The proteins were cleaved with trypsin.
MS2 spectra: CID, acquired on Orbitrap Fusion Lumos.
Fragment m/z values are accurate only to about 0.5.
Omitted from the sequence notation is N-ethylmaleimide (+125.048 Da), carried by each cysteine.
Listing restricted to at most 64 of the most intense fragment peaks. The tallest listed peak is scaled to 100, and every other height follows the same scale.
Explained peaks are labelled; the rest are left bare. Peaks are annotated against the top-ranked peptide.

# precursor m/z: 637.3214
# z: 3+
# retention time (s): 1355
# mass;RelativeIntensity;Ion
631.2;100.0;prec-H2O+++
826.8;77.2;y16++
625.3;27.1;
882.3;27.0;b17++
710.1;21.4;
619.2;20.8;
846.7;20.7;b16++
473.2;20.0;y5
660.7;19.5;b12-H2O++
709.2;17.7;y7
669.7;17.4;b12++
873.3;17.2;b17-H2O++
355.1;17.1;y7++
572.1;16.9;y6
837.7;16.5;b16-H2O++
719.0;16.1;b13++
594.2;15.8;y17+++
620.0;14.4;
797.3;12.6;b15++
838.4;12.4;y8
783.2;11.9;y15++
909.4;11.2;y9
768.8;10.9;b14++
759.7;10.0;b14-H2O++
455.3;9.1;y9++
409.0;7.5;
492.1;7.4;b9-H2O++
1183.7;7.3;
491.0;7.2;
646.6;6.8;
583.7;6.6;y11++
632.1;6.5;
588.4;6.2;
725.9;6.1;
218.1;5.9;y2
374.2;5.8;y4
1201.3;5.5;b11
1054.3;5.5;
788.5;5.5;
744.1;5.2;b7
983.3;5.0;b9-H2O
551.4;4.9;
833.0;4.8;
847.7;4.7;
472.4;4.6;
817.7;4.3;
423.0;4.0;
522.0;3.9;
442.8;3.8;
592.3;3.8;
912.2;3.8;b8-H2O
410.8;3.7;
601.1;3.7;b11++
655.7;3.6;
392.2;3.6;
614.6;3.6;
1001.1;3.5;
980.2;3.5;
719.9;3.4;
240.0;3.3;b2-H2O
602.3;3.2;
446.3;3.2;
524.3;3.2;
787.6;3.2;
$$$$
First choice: EQSGGREWAAEHVVGVAK (secure, 99%)
Modified residues: none
Calculated monoisotopic mass: 1908.9442 Da
Error: -1.0 ppm
Intensity explained: 71%
Bonds covered: 13 of 17
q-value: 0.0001
Measured neutral mass: 1908.942 Da
Order not fixed by the main ion series: G4-E7, W8-A9